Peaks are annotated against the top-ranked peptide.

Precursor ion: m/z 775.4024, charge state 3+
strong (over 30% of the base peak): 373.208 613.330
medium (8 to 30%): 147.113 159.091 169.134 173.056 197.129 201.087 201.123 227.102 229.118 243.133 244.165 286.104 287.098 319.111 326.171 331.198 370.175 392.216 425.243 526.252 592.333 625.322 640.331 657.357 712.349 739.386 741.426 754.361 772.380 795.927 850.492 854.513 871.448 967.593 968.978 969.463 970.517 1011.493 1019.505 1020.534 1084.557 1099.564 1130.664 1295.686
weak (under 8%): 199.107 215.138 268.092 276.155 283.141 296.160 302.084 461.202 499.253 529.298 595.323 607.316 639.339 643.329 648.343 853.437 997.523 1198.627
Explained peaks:
147.113,y1
276.155,y2
373.208,y3
529.298,y5
657.357,y6
970.517,y9
1099.564,y10
1198.627,y11
1295.686,y12
648.343,y12^2+
201.087,b2
643.329,b6
772.380,b7
871.448,b8
639.339,y6-H2O
640.331,y6-NH3
296.160,b3-H2O
526.252,b5-H2O
625.322,b6-H2O
754.361,b7-H2O
853.437,b8-H2O
1011.493,b10-H2O
326.171,PVE internal
Ranked matches:
* EALETVEVSAPVEVVDQGVPEK, probability 99%
PTMs: none; Molecular formula: C101H166N24O38; Calculated monoisotopic mass: 2323.1795 Da; Precursor mass error: +2.5 ppm; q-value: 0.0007; Order taken from the database: E1-A2, L3-V6, S9-A10, V14-D16, G18-V19

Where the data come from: Biological source: Rattus norvegicus. The protein sample was treated with trypsin for digestion. Measured on Q Exactive (HCD).